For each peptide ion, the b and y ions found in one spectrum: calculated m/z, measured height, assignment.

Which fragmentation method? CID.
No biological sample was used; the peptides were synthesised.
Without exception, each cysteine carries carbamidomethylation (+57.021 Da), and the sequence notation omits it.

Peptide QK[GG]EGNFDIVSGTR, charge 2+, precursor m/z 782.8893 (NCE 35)
276.167 → 30 y2
333.188 → 210 y3
371.204 → 40 b2
420.220 → 999 y4
500.246 → 90 b3
519.289 → 859 y5
557.268 → 10 b4
573.283 → 10 b9(2+)
597.791 → 10 y11(2+)
632.373 → 500 y6
671.311 → 20 b5
695.833 → 10 b12(2+)
718.860 → 120 y12(2+)
747.400 → 490 y7
818.379 → 20 b6
894.468 → 360 y8
933.406 → 40 b7
1008.511 → 120 y9
1046.490 → 50 b8
1065.532 → 490 y10
1145.559 → 80 b9
1194.575 → 539 y11
1232.591 → 20 b10
1390.660 → 10 b12

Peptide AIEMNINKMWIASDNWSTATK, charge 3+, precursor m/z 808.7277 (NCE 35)
248.160 → 60 y2
254.142 → 10 y5(2+)
314.171 → 40 b3
319.198 → 70 y3
347.182 → 20 y6(2+)
404.203 → 10 y7(2+)
420.245 → 170 y4
445.212 → 40 b4
457.742 → 40 b8(2+)
461.717 → 10 y8(2+)
505.233 → 10 y9(2+)
507.277 → 290 y5
523.262 → 30 b9(2+)
540.751 → 150 y10(2+)
559.254 → 80 b5
597.293 → 90 y11(2+)
616.302 → 579 b10(2+)
672.339 → 559 b6
690.333 → 150 y12(2+)
693.357 → 170 y6
708.362 → 699 b12(2+)
751.878 → 340 b13(2+)
755.853 → 170 y13(2+)
786.381 → 250 b7
819.901 → 30 y14(2+)
866.413 → 160 b15(2+)
876.922 → 50 y15(2+)
914.476 → 100 b8
922.427 → 310 y8
933.464 → 130 y16(2+)
959.453 → 589 b16(2+)
990.486 → 140 y17(2+)
1002.969 → 340 b17(2+)
1009.458 → 949 y9
1045.517 → 360 b9
1053.493 → 110 b18(2+)
1056.006 → 110 y18(2+)
1080.496 → 999 y10
1089.011 → 350 b19(2+)
1120.527 → 140 y19(2+)
1139.535 → 709 b20(2+)
1177.069 → 70 y20(2+)
1193.580 → 120 y11
1231.596 → 360 b10
1344.680 → 140 b11
1379.659 → 10 y12
1415.717 → 40 b12

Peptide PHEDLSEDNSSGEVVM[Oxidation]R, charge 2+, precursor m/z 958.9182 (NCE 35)
322.154 → 13 y2
364.162 → 171 b3
421.223 → 105 y3
462.191 → 26 b8(2+)
479.188 → 355 b4
497.735 → 39 y9(2+)
519.212 → 13 b9(2+)
520.291 → 263 y4
555.248 → 53 y10(2+)
562.728 → 53 b10(2+)
592.273 → 460 b5
619.770 → 39 y11(2+)
634.755 → 26 b12(2+)
679.305 → 210 b6
706.355 → 223 y6
719.828 → 145 y13(2+)
748.810 → 53 b14(2+)
777.341 → 13 y14(2+)
793.387 → 223 y7
808.347 → 289 b7
841.862 → 79 y15(2+)
871.862 → 26 b16(2+)
880.419 → 421 y8
910.392 → 828 y16(2+)
923.374 → 841 b8
994.462 → 999 y9
1037.417 → 184 b9
1109.489 → 526 y10
1124.449 → 237 b10
1211.481 → 184 b11
1238.532 → 421 y11
1268.503 → 39 b12
1325.564 → 868 y12
1397.545 → 381 b13
1438.648 → 447 y13
1496.614 → 263 b14
1553.675 → 381 y14
1595.682 → 368 b15
1682.717 → 592 y15
1742.717 → 105 b16

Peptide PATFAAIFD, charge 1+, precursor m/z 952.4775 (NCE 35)
394.197 → 10 y3
417.213 → 40 b4
488.250 → 90 b5
559.287 → 659 b6
672.372 → 999 b7
683.340 → 20 y6
784.388 → 30 y7
819.440 → 549 b8

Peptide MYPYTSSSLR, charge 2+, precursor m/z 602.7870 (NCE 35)
295.111 → 130 b2
455.735 → 999 y8(2+)
462.267 → 20 y4
537.267 → 20 y9(2+)
549.299 → 40 y5
555.227 → 10 b4
650.347 → 40 y6
656.275 → 10 b5
743.307 → 10 b6
813.410 → 30 y7
910.463 → 659 y8